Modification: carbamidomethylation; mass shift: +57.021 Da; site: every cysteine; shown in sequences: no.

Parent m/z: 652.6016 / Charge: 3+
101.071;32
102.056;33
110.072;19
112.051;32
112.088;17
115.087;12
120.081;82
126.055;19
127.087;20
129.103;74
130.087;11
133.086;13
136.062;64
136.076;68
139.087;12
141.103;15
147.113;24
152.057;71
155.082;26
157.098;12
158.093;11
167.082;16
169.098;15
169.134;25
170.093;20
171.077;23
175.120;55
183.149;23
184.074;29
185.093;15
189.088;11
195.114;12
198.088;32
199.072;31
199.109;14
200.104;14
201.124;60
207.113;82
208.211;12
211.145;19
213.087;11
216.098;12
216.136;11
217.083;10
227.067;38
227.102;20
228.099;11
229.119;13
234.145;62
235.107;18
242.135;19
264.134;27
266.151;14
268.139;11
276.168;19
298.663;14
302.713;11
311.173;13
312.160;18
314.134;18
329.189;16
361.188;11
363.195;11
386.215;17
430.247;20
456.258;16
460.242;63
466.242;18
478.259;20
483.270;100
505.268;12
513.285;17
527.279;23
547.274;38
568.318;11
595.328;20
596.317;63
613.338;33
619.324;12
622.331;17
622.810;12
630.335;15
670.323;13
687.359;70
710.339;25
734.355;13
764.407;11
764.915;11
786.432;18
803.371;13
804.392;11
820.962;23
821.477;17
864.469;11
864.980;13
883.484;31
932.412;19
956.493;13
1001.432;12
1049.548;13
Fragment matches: y1 (147.113); y2 (234.145); y4 (460.242); y5 (547.274); y6 (710.339); b2 (235.107); b5 (619.324); b6 (734.355); y1-18 (129.103); y1-17 (130.087); y2-18 (216.136); b7-98 (803.371); b8-98 (932.412); a2 (207.113); SPE internal (314.134); E immonium (102.056); R-17 immonium (112.088); F immonium (120.081); Y immonium (136.076)
Top candidate: SFLRDDS[+79.9663]ESEYSPESK 75%; SFLRDDSES[+79.9663]EYSPESK 25%
Observed mass: 1954.783 Da

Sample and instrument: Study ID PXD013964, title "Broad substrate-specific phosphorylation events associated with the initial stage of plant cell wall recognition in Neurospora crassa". This sample is of Neurospora crassa origin. Conditions of this sample: strain: FGSC 2489; genotype: wild type; medium: Vogel's salts, pre-grown on 2% sucrose; treatment: cellobiose; dose: 0.5%; time: 2 minute; extract: IMAC phosphopeptide enrichment. Tandem mass spectra were obtained on Q Exactive.